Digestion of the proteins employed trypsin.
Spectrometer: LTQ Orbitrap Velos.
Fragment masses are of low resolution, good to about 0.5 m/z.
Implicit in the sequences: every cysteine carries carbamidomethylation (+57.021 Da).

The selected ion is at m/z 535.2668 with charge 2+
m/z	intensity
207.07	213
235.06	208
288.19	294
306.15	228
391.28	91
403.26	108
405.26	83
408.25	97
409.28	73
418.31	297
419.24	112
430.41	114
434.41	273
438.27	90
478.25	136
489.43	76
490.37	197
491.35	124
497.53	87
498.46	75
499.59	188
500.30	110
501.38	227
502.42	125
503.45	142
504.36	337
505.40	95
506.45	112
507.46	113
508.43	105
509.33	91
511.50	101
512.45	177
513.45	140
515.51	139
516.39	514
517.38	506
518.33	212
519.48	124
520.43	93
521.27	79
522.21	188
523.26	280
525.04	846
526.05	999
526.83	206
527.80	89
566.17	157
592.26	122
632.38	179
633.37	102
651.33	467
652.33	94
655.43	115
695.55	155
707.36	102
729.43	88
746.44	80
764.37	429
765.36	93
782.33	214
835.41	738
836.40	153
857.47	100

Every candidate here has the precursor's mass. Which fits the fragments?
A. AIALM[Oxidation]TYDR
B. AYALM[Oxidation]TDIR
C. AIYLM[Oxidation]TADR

Choice B (AYALM[Oxidation]TDIR). Compare the matched b and y ions: 2 for A, 13 for B and 1 for C.

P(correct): 99%
Peak identities: a2 at 207.07; b2 at 235.06; y2 at 288.19; b3 at 306.15; y3 at 403.26; y7++ at 418.31; y4 at 504.36; y4 isotope at 505.40; parent-H2O++ at 526.05; b5 at 566.17; y5 at 651.33; y5 isotope at 652.33; y6-H2O at 746.44; y6 at 764.37; y6 isotope at 765.36; b7 at 782.33; y7 at 835.41; y7 isotope at 836.40